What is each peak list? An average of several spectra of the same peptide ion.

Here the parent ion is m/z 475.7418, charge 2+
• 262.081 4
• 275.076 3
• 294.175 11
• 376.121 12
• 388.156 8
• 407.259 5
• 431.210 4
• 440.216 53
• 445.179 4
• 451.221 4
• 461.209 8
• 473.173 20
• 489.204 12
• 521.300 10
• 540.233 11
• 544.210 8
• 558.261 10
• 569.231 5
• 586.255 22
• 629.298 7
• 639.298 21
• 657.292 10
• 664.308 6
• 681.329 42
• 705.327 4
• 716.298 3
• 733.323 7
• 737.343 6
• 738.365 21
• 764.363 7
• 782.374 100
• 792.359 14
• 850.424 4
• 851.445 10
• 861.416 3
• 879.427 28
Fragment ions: internal TC[Carbamidomethyl] 262.08 | internal C[Carbamidomethyl]N 275.08 | y2 294.18 | internal TC[Carbamidomethyl]N 376.12 | internal C[Carbamidomethyl]NI 388.16 | y3 407.26 | y7-H2O^2 431.21 | y7^2 440.22 | internal PTC[Carbamidomethyl]N 473.17 | internal TC[Carbamidomethyl]NI 489.20 | y4 521.30 | b5 544.21 | internal PTC[Carbamidomethyl]NI 586.26 | a6 629.30 | b6 657.29 | y5-NH3 664.31 | y5 681.33 | internal PTC[Carbamidomethyl]NIF 733.32 | y6-H2O 764.36 | y6 782.37 | y7-H2O 861.42 | y7 879.43
Top candidate: APTC[Carbamidomethyl]NIFK (confidence 99%)
Calculated monoisotopic mass: 949.4691 Da | Share of listed intensity explained: 76%

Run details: The sample originates from Zea mays. Fragmentation used: CID.